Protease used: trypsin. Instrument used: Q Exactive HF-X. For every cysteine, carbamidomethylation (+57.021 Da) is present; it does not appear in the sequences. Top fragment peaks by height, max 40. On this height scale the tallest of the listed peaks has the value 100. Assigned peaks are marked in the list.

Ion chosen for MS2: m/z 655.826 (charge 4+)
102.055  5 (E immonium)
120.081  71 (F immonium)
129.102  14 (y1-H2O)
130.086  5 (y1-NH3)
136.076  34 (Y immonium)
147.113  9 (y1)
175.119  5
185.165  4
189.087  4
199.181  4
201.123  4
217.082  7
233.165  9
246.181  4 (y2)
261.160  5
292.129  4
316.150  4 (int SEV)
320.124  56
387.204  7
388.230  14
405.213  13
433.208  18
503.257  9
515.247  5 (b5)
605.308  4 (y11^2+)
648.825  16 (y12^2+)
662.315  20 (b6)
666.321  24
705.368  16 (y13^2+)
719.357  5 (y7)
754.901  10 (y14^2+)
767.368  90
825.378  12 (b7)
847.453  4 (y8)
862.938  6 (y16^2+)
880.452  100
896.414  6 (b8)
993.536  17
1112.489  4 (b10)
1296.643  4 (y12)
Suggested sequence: KDAEAFYASEVLSTNFKDSEAAVK
Estimated probability: 0.99
Modifications: none | Molecular formula: C116H178N28O41 | Calculated mass: 2619.2704 Da | Share of listed intensity explained: 39% | Cleavages seen: 12 of 23 | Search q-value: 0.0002 | Measured neutral mass: 2619.275 Da | Residues the ladder does not order: K1-A5, S9-E10, T14-F16, D18-A22